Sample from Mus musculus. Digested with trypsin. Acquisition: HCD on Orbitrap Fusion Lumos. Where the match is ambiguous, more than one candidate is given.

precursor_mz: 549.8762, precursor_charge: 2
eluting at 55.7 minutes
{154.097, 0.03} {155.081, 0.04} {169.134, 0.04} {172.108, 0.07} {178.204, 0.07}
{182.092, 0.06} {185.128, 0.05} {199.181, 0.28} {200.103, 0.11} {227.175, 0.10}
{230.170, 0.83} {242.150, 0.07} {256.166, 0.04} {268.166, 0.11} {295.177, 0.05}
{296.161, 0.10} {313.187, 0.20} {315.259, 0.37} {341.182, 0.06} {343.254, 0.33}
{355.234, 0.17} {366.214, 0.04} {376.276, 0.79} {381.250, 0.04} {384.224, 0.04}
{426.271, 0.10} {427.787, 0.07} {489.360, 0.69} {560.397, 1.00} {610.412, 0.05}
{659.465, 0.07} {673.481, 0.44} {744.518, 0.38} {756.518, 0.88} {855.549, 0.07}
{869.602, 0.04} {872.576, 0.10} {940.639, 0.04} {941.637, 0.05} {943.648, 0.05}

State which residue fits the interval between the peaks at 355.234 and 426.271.
The residue mass of alanine (A) is 71.037, which matches the gap of 71.037.

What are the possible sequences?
{"LIQALALK[TMT6plex]": "99%"}

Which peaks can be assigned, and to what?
[(172.108, "internal QA-CO"), (185.128, "internal AL"), (199.181, "a2"), (200.103, "internal QA"), (227.175, "b2"), (230.170, "whole tag"), (242.150, "internal IQ"), (256.166, "internal ALA"), (313.187, "internal IQA"), (355.234, "b3"), (376.276, "y1"), (384.224, "internal QALA"), (426.271, "b4"), (489.360, "y2"), (560.397, "y3"), (673.481, "y4"), (744.518, "y5"), (855.549, "y6-NH3"), (872.576, "y6")]

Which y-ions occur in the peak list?
y1, y2, y3, y4, y5 and y6.